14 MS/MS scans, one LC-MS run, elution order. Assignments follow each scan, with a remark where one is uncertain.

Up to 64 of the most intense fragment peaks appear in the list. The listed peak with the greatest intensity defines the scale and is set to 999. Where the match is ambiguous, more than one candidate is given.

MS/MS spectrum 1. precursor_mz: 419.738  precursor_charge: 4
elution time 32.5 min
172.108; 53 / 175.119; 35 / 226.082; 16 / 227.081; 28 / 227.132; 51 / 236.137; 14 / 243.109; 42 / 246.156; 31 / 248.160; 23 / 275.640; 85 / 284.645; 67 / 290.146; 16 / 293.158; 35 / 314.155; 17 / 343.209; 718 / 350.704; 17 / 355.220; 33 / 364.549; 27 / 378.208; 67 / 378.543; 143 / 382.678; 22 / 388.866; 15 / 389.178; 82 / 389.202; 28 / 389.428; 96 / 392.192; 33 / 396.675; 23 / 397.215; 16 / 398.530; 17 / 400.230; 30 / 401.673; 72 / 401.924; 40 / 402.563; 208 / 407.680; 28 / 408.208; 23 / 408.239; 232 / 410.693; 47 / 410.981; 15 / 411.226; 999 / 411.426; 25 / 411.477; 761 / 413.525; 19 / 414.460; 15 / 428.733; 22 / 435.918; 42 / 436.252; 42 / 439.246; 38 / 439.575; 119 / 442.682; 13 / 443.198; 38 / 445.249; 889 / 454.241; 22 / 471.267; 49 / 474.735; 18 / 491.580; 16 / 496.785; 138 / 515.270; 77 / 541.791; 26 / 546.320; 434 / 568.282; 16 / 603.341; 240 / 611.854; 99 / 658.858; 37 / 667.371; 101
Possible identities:
  SR(+14.02)VGIQHSLVNQPAR 0.25
Assignments:
m/z 172.108: y(3)^2
m/z 175.119: y(1)
m/z 236.137: y(4)^2
m/z 243.109: NQ internal
m/z 246.156: y(2)
m/z 284.645: y(5)-NH3^2
m/z 293.158: y(5)^2
m/z 343.209: y(3)
m/z 364.549: b(10)^3
m/z 397.215: b(4)-NH3
m/z 402.563: b(11)^3
m/z 445.249: b(12)^3
m/z 454.241: y(4)-NH3
m/z 471.267: y(4)
m/z 496.785: b(9)^2
m/z 546.320: b(10)^2
m/z 568.282: y(5)-NH3
m/z 603.341: b(11)^2
m/z 658.858: b(12)-NH3^2
m/z 667.371: b(12)^2

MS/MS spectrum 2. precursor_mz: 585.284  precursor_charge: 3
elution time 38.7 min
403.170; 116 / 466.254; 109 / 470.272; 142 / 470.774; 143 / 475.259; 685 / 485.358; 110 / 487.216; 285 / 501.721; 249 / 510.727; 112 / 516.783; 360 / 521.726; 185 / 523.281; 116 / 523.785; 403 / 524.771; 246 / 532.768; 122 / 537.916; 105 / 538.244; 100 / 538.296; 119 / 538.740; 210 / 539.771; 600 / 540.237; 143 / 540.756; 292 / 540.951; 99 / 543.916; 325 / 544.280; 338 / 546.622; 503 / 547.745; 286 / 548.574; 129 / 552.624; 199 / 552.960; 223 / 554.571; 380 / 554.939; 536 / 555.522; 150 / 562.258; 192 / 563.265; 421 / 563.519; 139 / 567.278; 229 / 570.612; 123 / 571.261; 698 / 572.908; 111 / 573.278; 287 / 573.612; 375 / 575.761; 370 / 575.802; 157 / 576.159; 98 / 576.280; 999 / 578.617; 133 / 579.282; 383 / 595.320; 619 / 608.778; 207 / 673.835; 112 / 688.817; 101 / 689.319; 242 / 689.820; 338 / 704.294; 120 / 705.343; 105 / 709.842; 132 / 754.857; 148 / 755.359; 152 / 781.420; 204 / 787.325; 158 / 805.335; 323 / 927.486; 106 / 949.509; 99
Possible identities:
  VRHS(+79.97)SGTPASVGSLYR 0.35
  VRHSS(+79.97)GTPASVGSLYR 0.20
Positional isomers that this scan does not fully resolve.
Assignments for the leading candidate:
m/z 403.170: b(7)^2
m/z 466.254: y(9)-H2O^2
m/z 475.259: y(9)^2
m/z 487.216: b(9)^2
m/z 516.783: y(10)-H2O^2
m/z 521.726: b(10)-H2O^2
m/z 538.296: y(4)
m/z 552.624: prec-H3PO4^3
m/z 552.960: prec-H3PO4^3 M+1
m/z 571.261: b(11)-H2O^2
m/z 579.282: prec-H2O^3
m/z 595.320: y(5)
m/z 608.778: b(12)^2
m/z 704.294: b(6)
m/z 781.420: y(7)
m/z 787.325: b(7)-H2O
m/z 805.335: b(7)
m/z 949.509: y(9)

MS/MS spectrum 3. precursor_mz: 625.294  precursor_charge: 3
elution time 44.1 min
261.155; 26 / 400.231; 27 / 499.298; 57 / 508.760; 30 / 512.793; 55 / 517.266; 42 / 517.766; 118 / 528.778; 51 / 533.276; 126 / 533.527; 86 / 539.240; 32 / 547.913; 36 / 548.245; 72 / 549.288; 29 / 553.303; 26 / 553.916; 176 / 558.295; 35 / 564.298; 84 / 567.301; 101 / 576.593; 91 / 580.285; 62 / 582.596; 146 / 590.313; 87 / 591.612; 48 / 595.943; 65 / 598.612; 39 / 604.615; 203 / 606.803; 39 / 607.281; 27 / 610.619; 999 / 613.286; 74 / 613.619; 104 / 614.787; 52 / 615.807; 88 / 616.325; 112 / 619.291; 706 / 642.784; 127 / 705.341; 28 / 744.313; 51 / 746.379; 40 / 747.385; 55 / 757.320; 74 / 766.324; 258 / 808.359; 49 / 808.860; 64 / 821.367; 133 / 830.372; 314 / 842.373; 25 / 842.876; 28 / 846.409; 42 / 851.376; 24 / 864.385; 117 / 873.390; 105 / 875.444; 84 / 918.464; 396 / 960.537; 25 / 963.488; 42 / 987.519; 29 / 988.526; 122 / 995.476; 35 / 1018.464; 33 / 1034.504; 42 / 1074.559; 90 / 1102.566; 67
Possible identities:
  TLKGETTTEAVDAATAEK + a calcium ion in place of two protons (+37.947 Da) (site open) 0.40
Assignments:
m/z 553.916: y(16)^3
m/z 590.313: y(6)
m/z 591.612: y(17)^3
m/z 619.291: prec-H2O^3
m/z 642.784: b(12)^2
m/z 705.341: y(7)
m/z 757.320: y(15)-H2O^2
m/z 766.324: y(15)^2
m/z 821.367: y(16)-H2O^2
m/z 830.372: y(16)^2
m/z 864.385: b(17)^2
m/z 875.444: y(9)

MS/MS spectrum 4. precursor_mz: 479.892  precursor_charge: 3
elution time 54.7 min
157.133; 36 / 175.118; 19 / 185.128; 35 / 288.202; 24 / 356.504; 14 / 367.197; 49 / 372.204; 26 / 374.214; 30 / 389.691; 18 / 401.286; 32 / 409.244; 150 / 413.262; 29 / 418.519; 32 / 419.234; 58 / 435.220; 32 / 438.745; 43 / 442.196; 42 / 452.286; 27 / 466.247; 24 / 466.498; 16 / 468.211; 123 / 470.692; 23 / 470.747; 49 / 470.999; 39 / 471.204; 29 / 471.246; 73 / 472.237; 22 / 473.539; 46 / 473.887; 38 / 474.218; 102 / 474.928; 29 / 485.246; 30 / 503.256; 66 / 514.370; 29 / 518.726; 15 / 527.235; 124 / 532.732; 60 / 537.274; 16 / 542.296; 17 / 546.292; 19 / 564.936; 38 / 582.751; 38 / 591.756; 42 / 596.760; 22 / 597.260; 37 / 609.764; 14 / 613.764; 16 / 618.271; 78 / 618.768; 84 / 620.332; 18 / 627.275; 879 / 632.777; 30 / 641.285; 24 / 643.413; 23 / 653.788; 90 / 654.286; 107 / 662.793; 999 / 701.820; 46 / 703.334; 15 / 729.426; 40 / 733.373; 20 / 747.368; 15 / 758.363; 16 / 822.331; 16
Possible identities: no peptide assigned

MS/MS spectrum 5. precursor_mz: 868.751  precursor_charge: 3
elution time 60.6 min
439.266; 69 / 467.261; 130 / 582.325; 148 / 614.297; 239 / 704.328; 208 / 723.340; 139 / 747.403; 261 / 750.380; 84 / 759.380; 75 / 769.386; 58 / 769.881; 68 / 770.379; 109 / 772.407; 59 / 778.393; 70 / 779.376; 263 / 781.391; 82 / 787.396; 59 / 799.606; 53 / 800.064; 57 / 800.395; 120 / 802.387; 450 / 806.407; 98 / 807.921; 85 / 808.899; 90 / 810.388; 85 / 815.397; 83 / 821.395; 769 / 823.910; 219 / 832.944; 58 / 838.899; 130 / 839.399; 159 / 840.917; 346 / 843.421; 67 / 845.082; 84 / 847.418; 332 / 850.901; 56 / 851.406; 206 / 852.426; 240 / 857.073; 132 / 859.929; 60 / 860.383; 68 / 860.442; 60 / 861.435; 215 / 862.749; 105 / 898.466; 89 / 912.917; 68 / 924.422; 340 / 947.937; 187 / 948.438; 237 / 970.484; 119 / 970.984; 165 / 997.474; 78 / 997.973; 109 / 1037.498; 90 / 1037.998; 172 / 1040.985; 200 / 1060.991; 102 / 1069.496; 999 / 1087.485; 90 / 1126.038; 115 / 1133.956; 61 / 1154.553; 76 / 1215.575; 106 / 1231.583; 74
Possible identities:
  AAGPGLGSVAM(+15.99)GPR(+14.02)QHYPYGGPYDR 0.85
Modified residues: oxidation on M11 and methylation on R14 | Theoretical neutral mass: 2603.2339 Da | Bond coverage: 14 of 24 | Organism: Mus musculus
Assignments:
m/z 439.266: a(6)
m/z 467.261: b(6)
m/z 750.380: b(16)-H2O^2
m/z 759.380: b(16)^2
m/z 802.387: y(22)^3
m/z 810.388: y(13)^2
m/z 821.395: y(23)^3
m/z 838.899: y(14)^2
m/z 839.399: y(14)^2 M+1
m/z 840.917: b(17)^2
m/z 847.418: prec-CH4SO^3
m/z 862.749: prec-H2O^3
m/z 924.422: y(8)
m/z 947.937: y(16)^2
m/z 948.438: y(16)^2 M+1
m/z 970.984: b(19)^2
m/z 997.474: y(17)^2
m/z 997.973: y(17)^2 M+1
m/z 1037.498: y(19)-CH4SO^2
m/z 1037.998: y(19)-CH4SO^2 M+1
m/z 1040.985: y(18)^2
m/z 1060.991: y(19)-NH3^2
m/z 1069.496: y(19)^2
m/z 1087.485: y(9)
m/z 1126.038: y(20)^2
m/z 1154.553: y(21)^2
m/z 1215.575: b(24)^2
m/z 1231.583: y(23)^2

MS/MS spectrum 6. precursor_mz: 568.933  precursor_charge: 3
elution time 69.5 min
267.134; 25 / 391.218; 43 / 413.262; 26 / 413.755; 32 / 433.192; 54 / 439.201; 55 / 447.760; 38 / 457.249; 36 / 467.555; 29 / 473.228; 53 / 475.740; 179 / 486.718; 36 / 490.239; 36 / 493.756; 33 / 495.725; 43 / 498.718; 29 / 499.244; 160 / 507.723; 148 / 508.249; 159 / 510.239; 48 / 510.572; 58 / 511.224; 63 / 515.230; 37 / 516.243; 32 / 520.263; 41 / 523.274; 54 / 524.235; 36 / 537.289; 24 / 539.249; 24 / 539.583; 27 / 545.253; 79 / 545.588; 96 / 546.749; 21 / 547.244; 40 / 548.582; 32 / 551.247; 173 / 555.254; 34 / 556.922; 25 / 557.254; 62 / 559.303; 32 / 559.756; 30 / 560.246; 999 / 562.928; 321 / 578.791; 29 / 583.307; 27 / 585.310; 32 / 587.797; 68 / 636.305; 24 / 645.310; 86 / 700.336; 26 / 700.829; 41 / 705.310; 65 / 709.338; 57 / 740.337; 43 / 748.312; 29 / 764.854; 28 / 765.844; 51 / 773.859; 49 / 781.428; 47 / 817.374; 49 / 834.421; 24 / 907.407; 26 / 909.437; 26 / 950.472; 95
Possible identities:
  ASEQDELLPVQGGPAR plus a calcium ion in place of two protons (+37.947 Da), site not determined 0.90
Organism: Mus musculus
Assignments:
m/z 391.218: y(8)^2
m/z 447.760: y(9)^2
m/z 457.249: y(5)
m/z 473.228: y(13)^3
m/z 516.243: y(14)^3
m/z 545.253: y(15)^3
m/z 545.588: y(15)^3 M+1
m/z 562.928: prec-H2O^3
m/z 578.791: y(11)-H2O^2
m/z 585.310: y(6)
m/z 587.797: y(11)^2
m/z 636.305: y(12)-H2O^2
m/z 645.310: y(12)^2
m/z 700.336: y(13)-H2O^2
m/z 700.829: y(13)-NH3^2
m/z 709.338: y(13)^2
m/z 764.854: y(14)-H2O^2
m/z 773.859: y(14)^2
m/z 781.428: y(8)
m/z 817.374: y(15)^2

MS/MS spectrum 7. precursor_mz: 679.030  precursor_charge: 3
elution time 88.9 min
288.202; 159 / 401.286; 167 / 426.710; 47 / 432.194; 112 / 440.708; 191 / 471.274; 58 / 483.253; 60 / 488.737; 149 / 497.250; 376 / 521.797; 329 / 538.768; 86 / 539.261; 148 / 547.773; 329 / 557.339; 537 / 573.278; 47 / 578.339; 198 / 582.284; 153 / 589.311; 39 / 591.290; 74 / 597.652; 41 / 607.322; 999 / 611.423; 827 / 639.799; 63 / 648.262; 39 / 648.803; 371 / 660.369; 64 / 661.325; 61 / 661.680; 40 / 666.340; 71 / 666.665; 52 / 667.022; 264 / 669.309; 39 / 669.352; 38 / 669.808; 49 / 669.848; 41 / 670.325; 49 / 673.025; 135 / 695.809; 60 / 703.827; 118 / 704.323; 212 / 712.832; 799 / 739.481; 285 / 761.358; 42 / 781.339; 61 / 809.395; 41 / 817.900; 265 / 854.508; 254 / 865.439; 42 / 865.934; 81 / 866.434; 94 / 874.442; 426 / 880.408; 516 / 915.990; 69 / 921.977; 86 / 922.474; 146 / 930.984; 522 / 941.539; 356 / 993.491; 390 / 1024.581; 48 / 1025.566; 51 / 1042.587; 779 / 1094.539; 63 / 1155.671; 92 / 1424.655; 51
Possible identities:
  NLHMNGNVITSDQPILLR 0.99
Modified residues: none | Theoretical neutral mass: 2034.0680 Da | Bond coverage: 11 of 17 | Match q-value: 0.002 | Organism: Mus musculus
Assignments:
m/z 288.202: y(2)
m/z 401.286: y(3)
m/z 432.194: b(8)-NH3^2
m/z 440.708: b(8)^2
m/z 471.274: y(8)^2
m/z 488.737: b(9)-NH3^2
m/z 497.250: b(9)^2
m/z 521.797: y(9)^2
m/z 538.768: b(10)-H2O^2
m/z 539.261: b(10)-NH3^2
m/z 547.773: b(10)^2
m/z 578.339: y(10)^2
m/z 582.284: b(11)-H2O^2
m/z 591.290: b(11)^2
m/z 611.423: y(5)
m/z 639.799: b(12)-H2O^2
m/z 648.803: b(12)^2
m/z 673.025: prec-H2O^3
m/z 703.827: b(13)-H2O^2
m/z 704.323: b(13)-NH3^2
m/z 712.832: b(13)^2
m/z 739.481: y(6)
m/z 761.358: b(14)^2
m/z 781.339: b(7)
m/z 817.900: b(15)^2
m/z 854.508: y(7)
m/z 865.439: b(16)-H2O^2
m/z 865.934: b(16)-NH3^2
m/z 866.434: b(16)-NH3^2 M+1
m/z 874.442: b(16)^2
m/z 880.408: b(8)
m/z 921.977: b(17)-H2O^2
m/z 922.474: b(17)-NH3^2
m/z 930.984: b(17)^2
m/z 941.539: y(8)
m/z 993.491: b(9)
m/z 1024.581: y(9)-H2O
m/z 1025.566: y(9)-NH3
m/z 1042.587: y(9)
m/z 1094.539: b(10)
m/z 1155.671: y(10)
m/z 1424.655: b(13)

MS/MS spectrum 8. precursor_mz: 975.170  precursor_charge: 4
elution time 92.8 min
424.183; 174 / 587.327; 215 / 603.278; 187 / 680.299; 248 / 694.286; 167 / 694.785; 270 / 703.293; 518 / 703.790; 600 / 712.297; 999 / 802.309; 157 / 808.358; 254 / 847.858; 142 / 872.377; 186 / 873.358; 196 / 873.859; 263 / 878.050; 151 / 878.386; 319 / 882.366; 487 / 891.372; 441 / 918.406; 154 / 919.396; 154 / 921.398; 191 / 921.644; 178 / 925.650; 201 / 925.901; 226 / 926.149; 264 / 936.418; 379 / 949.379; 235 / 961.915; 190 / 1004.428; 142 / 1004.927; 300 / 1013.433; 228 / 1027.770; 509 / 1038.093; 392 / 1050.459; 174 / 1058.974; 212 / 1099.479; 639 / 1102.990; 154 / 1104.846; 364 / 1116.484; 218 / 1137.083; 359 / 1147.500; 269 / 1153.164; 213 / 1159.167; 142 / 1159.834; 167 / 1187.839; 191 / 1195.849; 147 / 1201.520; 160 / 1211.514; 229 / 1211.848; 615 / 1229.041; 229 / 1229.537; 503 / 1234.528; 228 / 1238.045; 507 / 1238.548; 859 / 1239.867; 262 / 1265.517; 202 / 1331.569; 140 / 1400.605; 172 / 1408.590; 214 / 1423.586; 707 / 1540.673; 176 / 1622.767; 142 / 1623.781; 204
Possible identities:
  HDSYGNQFSTQGTPSSSPFPSQQTTMYQQQQQNY 0.90
Modified residues: none | Theoretical neutral mass: 3896.6609 Da | Bond coverage: 13 of 33 | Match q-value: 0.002 | Organism: Mus musculus
Assignments:
m/z 424.183: y(3)
m/z 603.278: PSSSPF internal
m/z 680.299: y(5)
m/z 703.293: b(13)-H2O^2
m/z 703.790: b(13)-NH3^2
m/z 712.297: b(13)^2
m/z 802.309: b(7)
m/z 808.358: y(6)
m/z 847.858: b(16)^2
m/z 882.366: b(17)-H2O^2
m/z 891.372: b(17)^2
m/z 919.396: y(7)-NH3
m/z 936.418: y(7)
m/z 949.379: b(8)
m/z 1004.428: b(19)-H2O^2
m/z 1004.927: b(19)-NH3^2
m/z 1013.433: b(19)^2
m/z 1099.479: y(8)
m/z 1265.517: b(11)
m/z 1331.569: y(10)
m/z 1423.586: b(13)

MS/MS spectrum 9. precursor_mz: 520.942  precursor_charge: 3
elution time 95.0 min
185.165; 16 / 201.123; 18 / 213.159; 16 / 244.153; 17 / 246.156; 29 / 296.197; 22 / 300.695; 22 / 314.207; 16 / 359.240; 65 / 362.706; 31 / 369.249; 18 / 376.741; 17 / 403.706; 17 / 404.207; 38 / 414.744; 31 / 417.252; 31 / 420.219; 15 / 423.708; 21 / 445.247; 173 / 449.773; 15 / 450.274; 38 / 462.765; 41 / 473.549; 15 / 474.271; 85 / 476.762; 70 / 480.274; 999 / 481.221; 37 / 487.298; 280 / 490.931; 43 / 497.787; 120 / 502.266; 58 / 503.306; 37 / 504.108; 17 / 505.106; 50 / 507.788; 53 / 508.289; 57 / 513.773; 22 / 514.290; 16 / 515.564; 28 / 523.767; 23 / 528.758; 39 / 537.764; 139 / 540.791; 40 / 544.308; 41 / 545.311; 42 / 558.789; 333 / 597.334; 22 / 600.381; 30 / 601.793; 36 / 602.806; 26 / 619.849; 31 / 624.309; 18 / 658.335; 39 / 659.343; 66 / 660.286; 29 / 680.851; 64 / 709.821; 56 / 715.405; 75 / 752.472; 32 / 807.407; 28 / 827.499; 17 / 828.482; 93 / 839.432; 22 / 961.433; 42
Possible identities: unknown

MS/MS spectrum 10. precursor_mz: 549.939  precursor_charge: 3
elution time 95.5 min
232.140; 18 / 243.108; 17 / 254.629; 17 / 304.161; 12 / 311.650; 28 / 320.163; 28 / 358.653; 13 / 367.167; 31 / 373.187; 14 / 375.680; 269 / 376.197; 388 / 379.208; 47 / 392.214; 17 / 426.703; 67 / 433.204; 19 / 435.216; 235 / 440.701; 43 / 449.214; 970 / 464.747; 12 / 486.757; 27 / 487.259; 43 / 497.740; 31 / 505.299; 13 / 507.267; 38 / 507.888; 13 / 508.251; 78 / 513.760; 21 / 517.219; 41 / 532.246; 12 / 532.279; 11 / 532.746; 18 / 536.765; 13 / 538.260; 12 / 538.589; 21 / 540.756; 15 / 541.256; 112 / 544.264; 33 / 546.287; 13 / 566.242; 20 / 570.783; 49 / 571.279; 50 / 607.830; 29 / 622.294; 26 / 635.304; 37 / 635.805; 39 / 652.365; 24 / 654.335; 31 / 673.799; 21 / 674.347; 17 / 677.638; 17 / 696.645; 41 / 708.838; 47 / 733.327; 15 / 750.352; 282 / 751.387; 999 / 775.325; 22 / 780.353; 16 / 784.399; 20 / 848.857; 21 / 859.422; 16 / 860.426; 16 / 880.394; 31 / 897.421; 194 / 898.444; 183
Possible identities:
  PAGGPQNQFPFQFGR 0.99
Modified residues: none | Theoretical neutral mass: 1646.7954 Da | Bond coverage: 8 of 14 | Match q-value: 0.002 | Organism: Mus musculus
Assignments:
m/z 232.140: y(2)
m/z 243.108: QN internal
m/z 373.187: QFP internal
m/z 376.197: y(6)^2
m/z 379.208: y(3)
m/z 507.267: y(4)
m/z 508.251: b(6)
m/z 513.760: y(8)^2
m/z 544.264: prec-NH3^3
m/z 570.783: y(9)^2
m/z 571.279: y(9)^2 M+1
m/z 622.294: b(7)
m/z 654.335: y(5)
m/z 733.327: b(8)-NH3
m/z 750.352: b(8)
m/z 751.387: y(6)
m/z 880.394: b(9)-NH3
m/z 897.421: b(9)

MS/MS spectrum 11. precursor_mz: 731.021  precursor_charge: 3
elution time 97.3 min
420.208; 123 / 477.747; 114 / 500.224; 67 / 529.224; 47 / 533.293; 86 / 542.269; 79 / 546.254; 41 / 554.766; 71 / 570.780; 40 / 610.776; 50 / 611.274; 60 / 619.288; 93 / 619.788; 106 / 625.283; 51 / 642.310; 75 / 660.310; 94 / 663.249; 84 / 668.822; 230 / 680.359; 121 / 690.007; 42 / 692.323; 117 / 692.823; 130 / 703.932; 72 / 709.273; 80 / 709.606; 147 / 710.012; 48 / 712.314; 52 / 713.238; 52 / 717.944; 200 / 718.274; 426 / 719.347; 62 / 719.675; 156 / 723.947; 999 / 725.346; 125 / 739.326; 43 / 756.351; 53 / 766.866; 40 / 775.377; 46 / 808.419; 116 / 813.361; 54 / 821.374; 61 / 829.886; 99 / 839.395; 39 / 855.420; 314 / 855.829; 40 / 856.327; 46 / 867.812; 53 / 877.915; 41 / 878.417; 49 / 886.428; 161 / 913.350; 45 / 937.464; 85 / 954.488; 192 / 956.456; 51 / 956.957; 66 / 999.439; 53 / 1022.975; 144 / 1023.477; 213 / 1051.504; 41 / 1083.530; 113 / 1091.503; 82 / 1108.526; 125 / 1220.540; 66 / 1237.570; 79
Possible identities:
  LGEDNINVVEGNEQFIS(+27.99)ASK 0.45
  LGEDNINVVEGNEQFISAS(+27.99)K 0.40
Positional isomers that this scan does not fully resolve.
Organism: Bos taurus
Assignments for the leading candidate:
m/z 420.208: y(4)
m/z 529.224: b(5)
m/z 533.293: y(5)
m/z 546.254: y(10)-NH3^2
m/z 554.766: y(10)^2
m/z 610.776: y(11)-NH3^2
m/z 611.274: y(11)-NH3^2 M+1
m/z 619.288: y(11)^2
m/z 619.788: y(11)^2 M+1
m/z 625.283: b(6)-NH3
m/z 642.310: b(6)
m/z 660.310: y(12)-NH3^2
m/z 668.822: y(12)^2
m/z 680.359: y(6)
m/z 725.346: prec-NH3^3
m/z 739.326: b(7)-NH3
m/z 756.351: b(7)
m/z 766.866: y(14)-NH3^2
m/z 775.377: y(14)^2
m/z 808.419: y(7)
m/z 855.420: b(8)
m/z 937.464: y(8)
m/z 954.488: b(9)
m/z 1051.504: y(9)
m/z 1083.530: b(10)
m/z 1091.503: y(10)-NH3
m/z 1108.526: y(10)
m/z 1220.540: y(11)-NH3
m/z 1237.570: y(11)

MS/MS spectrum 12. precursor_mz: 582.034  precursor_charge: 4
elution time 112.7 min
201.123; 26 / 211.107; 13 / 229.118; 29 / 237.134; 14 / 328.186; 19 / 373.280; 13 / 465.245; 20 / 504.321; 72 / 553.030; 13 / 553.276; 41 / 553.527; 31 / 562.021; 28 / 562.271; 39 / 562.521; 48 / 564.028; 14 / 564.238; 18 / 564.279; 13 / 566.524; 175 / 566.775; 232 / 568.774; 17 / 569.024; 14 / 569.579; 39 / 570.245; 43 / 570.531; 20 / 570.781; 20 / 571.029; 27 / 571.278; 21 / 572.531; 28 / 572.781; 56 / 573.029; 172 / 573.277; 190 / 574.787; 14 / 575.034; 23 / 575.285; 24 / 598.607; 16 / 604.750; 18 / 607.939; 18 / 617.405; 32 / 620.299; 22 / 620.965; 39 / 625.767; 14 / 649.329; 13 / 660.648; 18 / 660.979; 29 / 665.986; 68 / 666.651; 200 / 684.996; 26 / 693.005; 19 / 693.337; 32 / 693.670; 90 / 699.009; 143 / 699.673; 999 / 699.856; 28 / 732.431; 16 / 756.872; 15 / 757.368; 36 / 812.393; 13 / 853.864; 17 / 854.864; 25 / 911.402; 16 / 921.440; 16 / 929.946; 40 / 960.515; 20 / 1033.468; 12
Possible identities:
  AIPHPDYN(+0.98)PDDRSNDIMLLK 0.30
  AIPHPDYNPDDRSN(+0.98)DIMLLK 0.25
Positional isomers that this scan does not fully resolve.
Assignments for the leading candidate:
m/z 373.280: y(3)
m/z 504.321: y(4)
m/z 564.279: y(19)^4
m/z 570.245: b(15)^3
m/z 607.939: b(16)^3
m/z 617.405: y(5)
m/z 699.856: y(12)-H2O^2
m/z 732.431: y(6)
m/z 757.368: y(13)-H2O^2
m/z 854.864: b(15)^2
m/z 911.402: b(16)^2
m/z 1033.468: b(18)^2

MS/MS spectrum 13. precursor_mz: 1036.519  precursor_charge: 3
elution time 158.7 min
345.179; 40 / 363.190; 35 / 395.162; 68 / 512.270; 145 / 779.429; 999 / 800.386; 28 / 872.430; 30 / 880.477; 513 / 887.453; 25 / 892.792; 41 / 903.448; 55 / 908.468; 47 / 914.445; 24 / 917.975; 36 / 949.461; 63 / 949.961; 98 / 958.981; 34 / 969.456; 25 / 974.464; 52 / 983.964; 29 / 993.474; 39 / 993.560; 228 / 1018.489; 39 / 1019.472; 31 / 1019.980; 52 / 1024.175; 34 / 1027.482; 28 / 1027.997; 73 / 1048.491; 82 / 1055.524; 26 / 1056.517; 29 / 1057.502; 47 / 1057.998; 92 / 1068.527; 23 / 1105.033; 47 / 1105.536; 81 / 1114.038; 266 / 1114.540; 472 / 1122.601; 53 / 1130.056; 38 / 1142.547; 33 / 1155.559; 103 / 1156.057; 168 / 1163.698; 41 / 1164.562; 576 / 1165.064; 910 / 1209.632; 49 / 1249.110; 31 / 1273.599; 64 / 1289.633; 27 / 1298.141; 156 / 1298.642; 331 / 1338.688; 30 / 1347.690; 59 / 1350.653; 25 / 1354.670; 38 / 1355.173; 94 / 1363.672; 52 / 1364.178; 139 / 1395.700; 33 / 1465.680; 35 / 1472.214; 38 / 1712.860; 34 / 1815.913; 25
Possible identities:
  GPWGTRAASGSGSTHGRHGGSADPVEHPLLR 0.30
Assignments:
m/z 917.975: y(17)^2
m/z 1156.057: y(23)^2
m/z 1273.599: b(14)
m/z 1347.690: y(13)

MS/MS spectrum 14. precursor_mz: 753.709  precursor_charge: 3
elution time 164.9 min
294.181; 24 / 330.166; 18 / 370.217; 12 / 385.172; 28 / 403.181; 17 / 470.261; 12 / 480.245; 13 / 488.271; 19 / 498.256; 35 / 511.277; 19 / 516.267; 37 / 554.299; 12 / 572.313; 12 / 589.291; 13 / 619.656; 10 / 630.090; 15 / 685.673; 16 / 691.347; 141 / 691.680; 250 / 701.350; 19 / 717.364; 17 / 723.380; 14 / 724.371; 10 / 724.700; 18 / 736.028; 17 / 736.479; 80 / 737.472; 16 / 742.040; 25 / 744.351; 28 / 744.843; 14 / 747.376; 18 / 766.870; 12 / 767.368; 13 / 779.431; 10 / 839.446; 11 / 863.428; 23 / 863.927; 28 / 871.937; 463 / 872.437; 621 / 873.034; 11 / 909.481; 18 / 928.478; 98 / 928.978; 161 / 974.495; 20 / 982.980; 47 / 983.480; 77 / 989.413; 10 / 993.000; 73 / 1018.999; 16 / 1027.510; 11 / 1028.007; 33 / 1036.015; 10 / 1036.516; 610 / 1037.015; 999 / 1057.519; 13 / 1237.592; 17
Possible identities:
  SVSELPIMHQDWLN(+0.98)GKEFK 0.85
Modified residues: deamidation on N14 | Theoretical neutral mass: 2258.1042 Da | Bond coverage: 8 of 18
Assignments:
m/z 294.181: y(2)
m/z 330.166: SEL internal
m/z 385.172: b(4)-H2O
m/z 403.181: b(4)
m/z 488.271: a(5)
m/z 498.256: b(5)-H2O
m/z 516.267: b(5)
m/z 691.680: y(17)^3
m/z 723.380: y(6)
m/z 724.700: y(18)^3
m/z 767.368: y(12)^2
m/z 839.446: b(8)-H2O
m/z 863.428: y(14)-H2O^2
m/z 863.927: y(14)-NH3^2
m/z 872.437: y(14)^2
m/z 928.978: y(15)^2
m/z 983.480: b(17)^2
m/z 1028.007: y(17)-H2O^2
m/z 1037.015: y(17)^2
m/z 1237.592: b(11)

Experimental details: The sample derives from Mus musculus. Recorded for this sample: strain: mouse embryonic stem cells; material: nuclear extract; treatment: DSSO cross-linking; extract: anti-ARID1A immunoprecipitation, high-pH reversed-phase fractionated. The protease used was trypsin. MS/MS on Orbitrap Fusion Lumos, fragmentation by CID.